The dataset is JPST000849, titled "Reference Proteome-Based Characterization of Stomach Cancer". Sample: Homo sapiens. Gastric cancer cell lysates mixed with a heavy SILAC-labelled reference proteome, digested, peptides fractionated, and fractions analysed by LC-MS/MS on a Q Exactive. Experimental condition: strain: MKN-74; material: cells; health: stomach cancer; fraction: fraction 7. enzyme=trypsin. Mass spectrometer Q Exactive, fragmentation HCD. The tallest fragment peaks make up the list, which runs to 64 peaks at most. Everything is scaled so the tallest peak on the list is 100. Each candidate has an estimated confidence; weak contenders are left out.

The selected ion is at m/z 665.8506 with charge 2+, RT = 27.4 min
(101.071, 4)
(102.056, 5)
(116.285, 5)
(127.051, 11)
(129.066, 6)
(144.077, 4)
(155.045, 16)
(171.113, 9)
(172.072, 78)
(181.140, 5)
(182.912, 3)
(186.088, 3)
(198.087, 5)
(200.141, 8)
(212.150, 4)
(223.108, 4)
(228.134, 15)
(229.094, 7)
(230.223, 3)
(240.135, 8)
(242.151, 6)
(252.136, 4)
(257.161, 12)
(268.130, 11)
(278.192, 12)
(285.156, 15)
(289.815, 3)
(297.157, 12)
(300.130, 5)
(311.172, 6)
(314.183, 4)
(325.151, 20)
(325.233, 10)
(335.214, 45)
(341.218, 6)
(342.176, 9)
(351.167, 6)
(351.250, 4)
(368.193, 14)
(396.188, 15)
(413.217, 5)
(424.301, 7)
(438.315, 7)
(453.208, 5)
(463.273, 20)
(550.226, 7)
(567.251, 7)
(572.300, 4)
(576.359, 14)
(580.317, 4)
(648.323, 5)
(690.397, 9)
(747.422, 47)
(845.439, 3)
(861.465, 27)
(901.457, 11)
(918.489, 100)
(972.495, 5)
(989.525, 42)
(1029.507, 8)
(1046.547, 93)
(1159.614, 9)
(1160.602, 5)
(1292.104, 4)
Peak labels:
- 181.140: y1 +R(+6)
- 278.192: y2 +P
- 335.214: y3 +G
- 463.273: y4 +Q
- 576.359: y5 +L
- 690.397: y6 +N
- 747.422: y7 +G
- 861.465: y8 +N
- 918.489: y9 +G
- 989.525: y10 +A
- 1046.547: y11 +G
- 580.317: y12++ +L
- 172.072: b2 +GN
- 285.156: b3 +L
- 342.176: b4 +G
- 413.217: b5 +A
- 901.457: y9-NH3
- 972.495: y10-NH3
- 1029.507: y11-NH3
- 155.045: b2-NH3
- 268.130: b3-NH3
- 325.151: b4-NH3
- 396.188: b5-NH3
- 453.208: b6-NH3
- 567.251: b7-NH3
- 144.077: a2
- 257.161: a3
- 314.183: a4
- 129.066: GA internal
- 171.113: LG internal
- 186.088: QG internal
- 200.141: NL-CO internal
- 228.134: NL internal
- 229.094: GNG internal
- 242.151: LQ internal
- 300.130: GAGN internal
- 101.071: immonium Q
Likeliest peptide: GNLGAGNGNLQGPR(+6)
Confidence in the match: 0.99
Other possibilities: n/a
PTMs: a heavy SILAC label on R14
Formula: C47[13C]6H89N21O19
Monoisotopic mass: 1329.6845 Da
Mass error: +1.6 ppm
Explained intensity: 81%
Bond coverage: 12 of 13
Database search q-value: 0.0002
Protein's organism: Homo sapiens
Precursor neutral mass: 1329.687 Da
Order taken from the database: G1-N2